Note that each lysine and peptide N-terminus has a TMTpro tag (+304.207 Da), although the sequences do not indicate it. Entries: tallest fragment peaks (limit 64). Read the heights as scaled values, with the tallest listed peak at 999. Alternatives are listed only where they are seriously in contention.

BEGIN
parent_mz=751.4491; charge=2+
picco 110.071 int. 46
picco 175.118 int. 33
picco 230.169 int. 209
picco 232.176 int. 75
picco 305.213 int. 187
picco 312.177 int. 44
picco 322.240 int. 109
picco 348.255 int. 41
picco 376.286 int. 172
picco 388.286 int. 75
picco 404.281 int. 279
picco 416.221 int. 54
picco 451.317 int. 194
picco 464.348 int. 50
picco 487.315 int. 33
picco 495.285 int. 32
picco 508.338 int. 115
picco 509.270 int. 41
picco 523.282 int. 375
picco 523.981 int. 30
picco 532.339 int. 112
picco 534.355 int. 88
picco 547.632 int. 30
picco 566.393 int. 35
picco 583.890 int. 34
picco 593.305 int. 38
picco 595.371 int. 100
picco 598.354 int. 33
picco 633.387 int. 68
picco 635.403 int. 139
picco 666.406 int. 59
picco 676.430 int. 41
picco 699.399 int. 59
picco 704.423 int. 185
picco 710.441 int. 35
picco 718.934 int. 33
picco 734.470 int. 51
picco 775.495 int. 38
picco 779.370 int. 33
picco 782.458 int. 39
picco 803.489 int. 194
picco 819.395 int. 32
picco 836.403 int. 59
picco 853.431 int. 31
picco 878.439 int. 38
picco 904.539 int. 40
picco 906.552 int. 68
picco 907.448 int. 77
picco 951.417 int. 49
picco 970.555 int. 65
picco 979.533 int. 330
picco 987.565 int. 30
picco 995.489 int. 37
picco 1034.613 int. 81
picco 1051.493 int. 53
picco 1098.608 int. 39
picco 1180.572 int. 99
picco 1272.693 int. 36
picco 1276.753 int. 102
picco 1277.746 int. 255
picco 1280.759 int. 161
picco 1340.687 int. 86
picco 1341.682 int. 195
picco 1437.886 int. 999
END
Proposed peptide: VQTAVTM[+15.9949]K, very strong, 99%
Molecular formula: C53[13C]14H118N12[15N]4O19S; Calculated mass: 1500.8831 Da; Intensity explained: 32%; Cleavages seen: 7 of 7; Organism: Mus musculus; Precursor neutral mass: 1500.884 Da
Annotation:
404.281  b1+
451.317  y1+
803.489  b5+
305.213  cleaved tag
704.423  b4+
376.286  a1+
635.403  y3-CH4SO+
532.339  b2+
534.355  y2-CH4SO+
1034.613  y7-CH4SO+
906.552  y6-CH4SO+
633.387  b3+
970.555  y6+
699.399  y3+
734.470  y4-CH4SO+
676.430  a4+
904.539  b6+
1098.608  y7+
775.495  a5+
598.354  y2+

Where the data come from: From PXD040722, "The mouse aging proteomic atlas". The biological material was derived from Mus musculus. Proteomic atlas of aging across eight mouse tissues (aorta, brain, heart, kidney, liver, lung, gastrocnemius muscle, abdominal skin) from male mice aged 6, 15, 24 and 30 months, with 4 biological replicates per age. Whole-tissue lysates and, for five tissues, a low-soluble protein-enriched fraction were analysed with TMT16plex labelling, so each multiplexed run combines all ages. Sample details: strain: C57BL/6J; genotype: wild type; mixed in run: ages 6, 15, 24 and 30 months. Digestion was done with trypsin. Instrument of acquisition: Orbitrap Fusion Lumos.